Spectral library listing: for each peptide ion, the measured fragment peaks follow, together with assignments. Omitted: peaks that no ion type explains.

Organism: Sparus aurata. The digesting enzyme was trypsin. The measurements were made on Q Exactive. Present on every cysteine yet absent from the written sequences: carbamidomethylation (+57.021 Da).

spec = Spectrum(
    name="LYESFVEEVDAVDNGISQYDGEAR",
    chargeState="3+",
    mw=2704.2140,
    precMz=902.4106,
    productMz=[187.070, 201.122, 215.101, 216.096, 217.080, 229.116, 230.075, 235.106, 246.154, 249.158, 259.090, 277.153, 286.138, 287.097, 293.111, 334.173, 358.157, 406.194, 432.217, 473.185, 547.243, 612.298, 622.281, 640.292, 710.305, 739.362, 821.334, 838.361, 868.404, 907.385, 908.369, 925.394, 997.445, 1038.476, 1095.498, 1209.540, 1307.541, 1324.567],
    rel_int=[3, 5, 4, 7, 3, 4, 4, 3, 17, 28, 4, 17, 6, 7, 6, 4, 5, 6, 31, 3, 17, 3, 4, 5, 28, 6, 4, 15, 4, 4, 5, 100, 7, 8, 13, 11, 8, 19],
    assignment=["int DA", "int IS", "int VD", "int SQ", "int ES", "int VE", "int DN", "int SF", "y2", "a2", "int EE", "b2", "int VDA", "int DNG", "int YE", "int SFV", "int VEE", "b3", "y4", "int EEVD", "y5", "a5", "b5-H2O", "b5", "y6", "b6", "y7-NH3", "y7", "b7", "y8-H2O", "y8-NH3", "y8", "b8", "y9", "y10", "y11", "y12-NH3", "y12"]
)
Chance of being right: 99%

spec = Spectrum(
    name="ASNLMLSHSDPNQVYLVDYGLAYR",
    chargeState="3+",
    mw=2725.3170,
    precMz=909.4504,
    productMz=[200.138, 212.102, 228.133, 249.158, 273.118, 277.153, 340.160, 358.207, 386.202, 409.217, 427.155, 517.243, 522.299, 579.321, 689.310, 689.804, 698.314, 742.383, 747.848, 748.349, 857.410, 956.477, 1056.471, 1069.563, 1232.623, 1267.561, 1331.694, 1395.624, 1494.689],
    rel_int=[11, 10, 9, 14, 15, 12, 15, 8, 11, 10, 6, 6, 9, 26, 6, 7, 37, 62, 11, 11, 62, 74, 43, 44, 100, 16, 20, 13, 16],
    assignment=["int NL-CO", "int PN", "int NL", "int YL-CO", "b3", "int YL", "int PNQ", "a4", "b4", "y3", "int SHSD", "b5", "y4", "y5", "b13-H2O^2", "b13-NH3^2", "b13^2", "y6", "b14^2", "b14^2+i", "y7", "y8", "b10", "y9", "y10", "b12", "y11", "b13", "b14"]
)
Chance of being right: 99%

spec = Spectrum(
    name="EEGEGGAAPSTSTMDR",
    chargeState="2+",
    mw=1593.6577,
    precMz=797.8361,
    productMz=[129.065, 169.060, 175.118, 186.086, 187.070, 231.096, 241.081, 244.091, 259.091, 298.101, 301.113, 315.129, 316.112, 427.144, 447.702, 484.165, 541.187, 609.264, 612.223, 630.236, 683.260, 701.272, 710.310, 876.383, 877.375, 894.394, 965.430, 1036.469, 1093.488, 1150.509, 1336.575],
    rel_int=[3, 2, 14, 3, 19, 9, 11, 10, 6, 7, 6, 2, 5, 3, 4, 3, 12, 6, 9, 3, 3, 3, 4, 3, 4, 100, 36, 12, 12, 29, 8],
    assignment=["int GA", "int EG-H2O", "y1", "int GGA", "int EG", "a2", "b2-H2O", "int GEG", "b2", "b3-H2O", "int GEGG", "int EGGA", "b3", "b4-H2O", "y8^2", "b5-H2O", "b6-H2O", "y5", "b7-H2O", "b7", "b8-H2O", "b8", "y6", "y8-H2O", "y8-NH3", "y8", "y9", "y10", "y11", "y12", "y14"]
)
Chance of being right: 99%